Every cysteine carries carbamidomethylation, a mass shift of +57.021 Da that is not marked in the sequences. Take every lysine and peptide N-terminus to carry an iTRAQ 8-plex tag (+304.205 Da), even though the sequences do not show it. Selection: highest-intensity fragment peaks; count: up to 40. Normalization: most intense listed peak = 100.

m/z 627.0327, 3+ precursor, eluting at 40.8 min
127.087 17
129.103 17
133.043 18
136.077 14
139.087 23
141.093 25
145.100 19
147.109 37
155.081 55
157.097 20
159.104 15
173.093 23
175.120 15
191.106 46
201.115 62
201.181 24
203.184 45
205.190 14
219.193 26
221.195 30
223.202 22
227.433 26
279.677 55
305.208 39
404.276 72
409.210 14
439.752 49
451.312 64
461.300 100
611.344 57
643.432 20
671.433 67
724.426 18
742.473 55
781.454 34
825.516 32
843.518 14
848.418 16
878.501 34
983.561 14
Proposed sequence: VGPLATASPGLCK [high]
Mods: only the fixed ones | Monoisotopic mass: 1878.0858 Da | Mass error: -5.1 ppm | Intensity explained: 54% | Cleavages seen: 10 of 12 | Protein: Inositol-3-phosphate synthase 1 (ISYNA1, A0A452FRH9) | Taxon: Capra hircus
Assignments:
127.087 17 int. GP-28
129.103 17 none
133.043 18 immonium C(cam)
136.077 14 none
139.087 23 none
141.093 25 none
145.100 19 none
147.109 37 none
155.081 55 int. GP
157.097 20 none
159.104 15 none
173.093 23 none
175.120 15 none
191.106 46 none
201.115 62 none
201.181 24 none
203.184 45 none
205.190 14 none
219.193 26 none
221.195 30 none
223.202 22 none
227.433 26 none
279.677 55 none
305.208 39 tag ion
404.276 72 b1
409.210 14 none
439.752 49 y5^2+
451.312 64 y1
461.300 100 b2
611.344 57 y2
643.432 20 none
671.433 67 b4
724.426 18 y3
742.473 55 b5
781.454 34 y4
825.516 32 b6-18
843.518 14 b6
848.418 16 none
878.501 34 y5
983.561 14 none

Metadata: The sample is from Capra hircus. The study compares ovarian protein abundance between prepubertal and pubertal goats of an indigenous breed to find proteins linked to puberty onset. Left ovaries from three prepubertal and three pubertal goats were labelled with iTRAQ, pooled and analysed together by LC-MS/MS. Peptides were generated by digestion with trypsin. MS used: Q Exactive HF.